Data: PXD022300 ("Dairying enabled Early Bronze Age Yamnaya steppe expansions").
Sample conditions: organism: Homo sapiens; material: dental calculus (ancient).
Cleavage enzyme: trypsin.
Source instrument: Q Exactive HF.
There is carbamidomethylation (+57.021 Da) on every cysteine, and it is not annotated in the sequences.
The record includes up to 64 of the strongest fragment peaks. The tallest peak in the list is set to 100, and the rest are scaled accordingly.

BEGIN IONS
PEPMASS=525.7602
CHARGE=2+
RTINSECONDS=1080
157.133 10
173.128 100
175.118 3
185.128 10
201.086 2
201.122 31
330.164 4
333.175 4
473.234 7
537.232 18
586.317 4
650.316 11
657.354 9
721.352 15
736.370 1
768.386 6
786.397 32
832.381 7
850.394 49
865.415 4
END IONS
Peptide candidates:
* TVEALGM(+15.99)GEK [99%]
Chemical formula: C43H75N11O17S
Calculated mass: 1049.5063 Da
Error: -0.4 ppm
Share of listed intensity explained: 96%
Backbone bonds with an ion: 5 of 9
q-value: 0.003
Observed mass: 1049.506 Da
Explained peaks:
333.175,y3 +GEK
537.232,y5 +GM(+15.99)
650.316,y6 +L
721.352,y7 +A
850.394,y8 +E
201.122,b2 +TV
330.164,b3 +E
473.234,y5-CH4SO
586.317,y6-CH4SO
657.354,y7-CH4SO
786.397,y8-CH4SO
832.381,y8-H2O
173.128,a2
157.133,internal AL-CO
185.128,internal AL
201.086,internal EA